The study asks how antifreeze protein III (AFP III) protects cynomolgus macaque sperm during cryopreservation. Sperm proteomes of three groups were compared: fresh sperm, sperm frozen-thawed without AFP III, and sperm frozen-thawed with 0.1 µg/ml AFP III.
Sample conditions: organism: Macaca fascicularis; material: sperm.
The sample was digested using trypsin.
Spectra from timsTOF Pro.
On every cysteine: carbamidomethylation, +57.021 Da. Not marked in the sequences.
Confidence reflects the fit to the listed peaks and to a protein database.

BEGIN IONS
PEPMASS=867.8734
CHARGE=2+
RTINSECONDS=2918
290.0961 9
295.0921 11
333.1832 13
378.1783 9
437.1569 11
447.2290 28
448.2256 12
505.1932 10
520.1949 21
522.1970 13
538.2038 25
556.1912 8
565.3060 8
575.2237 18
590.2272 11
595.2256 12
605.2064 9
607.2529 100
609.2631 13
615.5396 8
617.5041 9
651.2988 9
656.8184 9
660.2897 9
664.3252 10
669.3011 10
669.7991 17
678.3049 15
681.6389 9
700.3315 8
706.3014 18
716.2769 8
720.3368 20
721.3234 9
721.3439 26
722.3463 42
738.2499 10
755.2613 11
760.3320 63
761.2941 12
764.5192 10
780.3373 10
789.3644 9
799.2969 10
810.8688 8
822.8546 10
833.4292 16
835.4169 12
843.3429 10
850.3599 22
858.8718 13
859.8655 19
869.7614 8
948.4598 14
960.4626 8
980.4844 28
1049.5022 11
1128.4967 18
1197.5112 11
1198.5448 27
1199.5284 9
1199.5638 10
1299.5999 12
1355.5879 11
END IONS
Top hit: N(deam)TYGTGCFLLCNTGR
Est. probability: 98%
Mods: deamidation on N1
Calculated mass: 1733.7501 Da
Precursor error: -10.3 ppm
Matched intensity: 39%
Order taken from the database: N1-Y3, T13-R15
What each peak is:
- 333.1832: y3
- 447.2290: y4
- 607.2529: y5
- 720.3368: y6
- 833.4292: y7
- 980.4844: y8
- 1355.5879: y12
- 678.3049: y12(2+)
- 437.1569: b4
- 538.2038: b5
- 595.2256: b6
- 755.2613: b7
- 1128.4967: b10
- 590.2272: y5-NH3
- 669.3011: y12-H2O(2+)
- 669.7991: y12-NH3(2+)
- 520.1949: b5-H2O
- 738.2499: b7-NH3
- 858.8718: prec-H2O(2+)